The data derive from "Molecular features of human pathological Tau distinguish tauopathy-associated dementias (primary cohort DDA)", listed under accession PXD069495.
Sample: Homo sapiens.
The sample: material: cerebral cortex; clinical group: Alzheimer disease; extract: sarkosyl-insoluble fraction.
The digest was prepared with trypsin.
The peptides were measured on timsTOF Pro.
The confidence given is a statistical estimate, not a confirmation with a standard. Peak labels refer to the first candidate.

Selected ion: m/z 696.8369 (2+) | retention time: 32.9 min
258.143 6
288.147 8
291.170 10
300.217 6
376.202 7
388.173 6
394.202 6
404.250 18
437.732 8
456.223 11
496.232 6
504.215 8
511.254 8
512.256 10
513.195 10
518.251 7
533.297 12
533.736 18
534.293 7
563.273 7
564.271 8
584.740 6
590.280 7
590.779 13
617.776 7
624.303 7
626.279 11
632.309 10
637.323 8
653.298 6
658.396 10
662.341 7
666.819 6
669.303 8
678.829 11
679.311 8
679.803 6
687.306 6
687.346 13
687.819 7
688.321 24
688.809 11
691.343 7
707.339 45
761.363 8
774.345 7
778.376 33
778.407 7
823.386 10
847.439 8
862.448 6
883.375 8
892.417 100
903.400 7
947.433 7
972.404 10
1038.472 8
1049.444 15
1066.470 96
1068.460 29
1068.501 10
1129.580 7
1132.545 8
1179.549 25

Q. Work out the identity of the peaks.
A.
y3 +SGK	291.170
y4 +L	404.250
y5 +E	533.297
y6 +C[+71.0371]	707.339
y7 +A	778.376
y8 +N	892.417
y9 +C[+71.0371]	1066.470
y9^2	533.736
y10 +L	1179.549
y10^2	590.280
y9-17	1049.444
b7-17	669.303
precursor-17^2	688.321
internal-LSG	258.143
internal-C[+71.0371]ELS	504.215

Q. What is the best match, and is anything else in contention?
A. AAALC[+71.0371]NAC[+71.0371]ELSGK
Estimated probability: 0.99
Other candidates: none close
Probably co-isolated: IVLGQEQDSYGGK, 2+, precursor 697.36. Ions: y5 511.254, y6 626.279, y8 883.375, y10 1068.460